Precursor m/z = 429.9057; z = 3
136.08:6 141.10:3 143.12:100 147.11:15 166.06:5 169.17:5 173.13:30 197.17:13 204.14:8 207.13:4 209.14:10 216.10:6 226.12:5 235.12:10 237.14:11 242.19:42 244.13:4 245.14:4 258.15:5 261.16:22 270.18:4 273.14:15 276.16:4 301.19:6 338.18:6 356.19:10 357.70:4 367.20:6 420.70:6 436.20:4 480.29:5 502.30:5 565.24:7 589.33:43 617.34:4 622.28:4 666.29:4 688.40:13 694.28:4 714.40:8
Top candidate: TVHVHPHLYGK (prob. 0.98)
Modified residues: none
Monoisotopic mass: 1286.6884 Da
Backbone bonds with an ion: 7 of 10
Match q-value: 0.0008
Measured neutral mass: 1286.695 Da
Cleavage: one end was not made by the enzyme
Order taken from the database: T1-H3, V4-H5
Assigned peaks: y1 147.11, y2 204.14, y3 367.20, y4 480.29, y5 617.34, y6 714.40, y6(2+) 357.70, b3 338.18, a2 173.13, Imm-Y 136.08

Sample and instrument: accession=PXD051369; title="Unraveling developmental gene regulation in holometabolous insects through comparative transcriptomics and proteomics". Organism of origin: Bombyx mori. Enzymatic digestion was performed using trypsin. Tandem mass spectra were obtained on Orbitrap Exploris 480 by means of HCD fragmentation.